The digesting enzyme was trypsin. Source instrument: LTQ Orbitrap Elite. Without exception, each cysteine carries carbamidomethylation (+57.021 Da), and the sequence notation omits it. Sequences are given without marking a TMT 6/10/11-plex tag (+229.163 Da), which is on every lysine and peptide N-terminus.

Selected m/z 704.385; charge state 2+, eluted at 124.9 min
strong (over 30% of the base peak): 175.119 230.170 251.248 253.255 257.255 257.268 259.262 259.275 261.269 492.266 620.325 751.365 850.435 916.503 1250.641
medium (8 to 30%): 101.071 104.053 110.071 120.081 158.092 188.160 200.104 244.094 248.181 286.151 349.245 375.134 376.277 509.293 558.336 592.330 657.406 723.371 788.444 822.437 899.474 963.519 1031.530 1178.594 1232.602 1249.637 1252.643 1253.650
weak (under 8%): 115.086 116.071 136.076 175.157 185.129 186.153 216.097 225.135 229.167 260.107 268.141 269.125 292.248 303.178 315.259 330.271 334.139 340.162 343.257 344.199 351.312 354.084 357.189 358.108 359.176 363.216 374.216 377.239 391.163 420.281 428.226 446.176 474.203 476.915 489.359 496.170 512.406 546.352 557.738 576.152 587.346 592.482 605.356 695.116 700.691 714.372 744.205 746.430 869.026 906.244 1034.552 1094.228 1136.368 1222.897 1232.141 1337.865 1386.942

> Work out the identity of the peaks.
101.071	immonium Q
104.053	immonium M
120.081	immonium F
158.092	y1-NH3
175.119	y1
230.170	tag ion
286.151	y2-NH3
303.178	y2
344.199	internal MVL
349.245	a1
357.189	y3-NH3
359.176	internal QMV
374.216	y3
375.134	internal DQM
377.239	b1
428.226	y4-NH3
474.203	internal DQMV
492.266	b2
558.336	y5
592.330	a3
620.325	b3
657.406	y6
723.371	a4
751.365	b4
788.444	y7
822.437	a5
850.435	b5
899.474	y8-NH3
916.503	y8
963.519	b6
1031.530	y9
1034.552	b7

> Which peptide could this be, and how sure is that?
FDQMVLAAQR (very high)

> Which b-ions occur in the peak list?
b1, b2, b3, b4, b5, b6 and b7.

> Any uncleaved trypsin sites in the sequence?
Missed cleavages: none.